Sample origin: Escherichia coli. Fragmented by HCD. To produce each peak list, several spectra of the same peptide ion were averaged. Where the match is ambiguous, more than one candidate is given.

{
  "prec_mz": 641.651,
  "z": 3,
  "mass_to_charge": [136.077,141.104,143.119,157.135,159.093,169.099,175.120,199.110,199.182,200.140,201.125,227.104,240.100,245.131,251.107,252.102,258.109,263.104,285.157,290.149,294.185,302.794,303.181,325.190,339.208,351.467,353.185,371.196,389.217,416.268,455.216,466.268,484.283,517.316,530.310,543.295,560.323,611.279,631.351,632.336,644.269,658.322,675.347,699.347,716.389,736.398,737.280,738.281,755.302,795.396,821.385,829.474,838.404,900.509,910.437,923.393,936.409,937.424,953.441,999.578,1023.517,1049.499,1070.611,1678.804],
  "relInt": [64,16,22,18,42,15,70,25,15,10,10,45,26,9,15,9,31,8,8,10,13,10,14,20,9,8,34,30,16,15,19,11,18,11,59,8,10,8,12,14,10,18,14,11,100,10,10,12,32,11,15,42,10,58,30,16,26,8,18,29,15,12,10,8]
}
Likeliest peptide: YSFDN[Deamidated]QPAVALWNLQR (good)
Elemental formula: C88H127N23O26; Theoretical neutral mass: 1921.9323 Da; Matched intensity: 44%; Bond coverage: 10 of 15
Peak annotations:
- 136.077: immonium Y
- 141.104: internal PA-28
- 159.093: immonium W
- 169.099: internal PA
- 175.120: y1
- 251.107: b2
- 263.104: internal FD
- 303.181: y2
- 339.208: internal PAVA
- 416.268: y3
- 530.310: y4
- 699.347: y5-17
- 716.389: y5
- 738.281: b6-18
- 829.474: y6
- 900.509: y7
- 999.578: y8
- 1070.611: y9